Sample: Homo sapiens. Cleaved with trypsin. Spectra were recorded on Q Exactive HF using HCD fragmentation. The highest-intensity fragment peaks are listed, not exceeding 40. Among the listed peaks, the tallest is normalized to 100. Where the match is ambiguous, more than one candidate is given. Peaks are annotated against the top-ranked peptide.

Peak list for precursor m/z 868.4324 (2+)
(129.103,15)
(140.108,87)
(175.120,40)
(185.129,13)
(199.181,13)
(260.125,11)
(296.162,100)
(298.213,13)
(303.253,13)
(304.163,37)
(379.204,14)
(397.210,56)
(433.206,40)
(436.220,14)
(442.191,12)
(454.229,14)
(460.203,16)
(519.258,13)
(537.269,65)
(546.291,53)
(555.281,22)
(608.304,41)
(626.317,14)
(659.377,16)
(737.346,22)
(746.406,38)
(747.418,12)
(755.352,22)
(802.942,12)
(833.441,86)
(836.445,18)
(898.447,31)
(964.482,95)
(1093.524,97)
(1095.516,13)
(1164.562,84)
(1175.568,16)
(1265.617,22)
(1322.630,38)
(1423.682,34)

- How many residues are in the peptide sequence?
  15 amino acid residues.

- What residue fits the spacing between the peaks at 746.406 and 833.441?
  A difference of 87.035 is observed; it matches serine (S), residue mass 87.032.

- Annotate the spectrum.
  * 175.120 = y(1)
* 304.163 = y(2)
* 433.206 = y(3)
* 546.291 = y(4)
* 659.377 = y(5)
* 746.406 = y(6)
* 833.441 = y(7)
* 964.482 = y(8)
* 1093.524 = y(9)
* 1164.562 = y(10)
* 1265.617 = y(11)
* 1322.630 = y(12)
* 1423.682 = y(13)
* 296.162 = b(2)-17
* 397.210 = b(3)-17
* 454.229 = b(4)-17
* 555.281 = b(5)-17
* 626.317 = b(6)-17
* 260.125 = int TGT

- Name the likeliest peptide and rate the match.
  QK[+56.0262]TGTAEMSSILEER
Estimated confidence: 0.90
Other possibilities: none found

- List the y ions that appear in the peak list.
  y1, y2, y3, y4, y5, y6, y7, y8, y9, y10, y11, y12 and y13.

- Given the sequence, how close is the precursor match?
  Using the theoretical m/z of 868.4302, one obtains an error of +2.6 ppm.

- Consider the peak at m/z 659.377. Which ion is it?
  Peak at m/z 659.377, assigned y(5): the last 5 residues (ILEER), charge 1+.

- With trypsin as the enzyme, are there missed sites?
  Zero.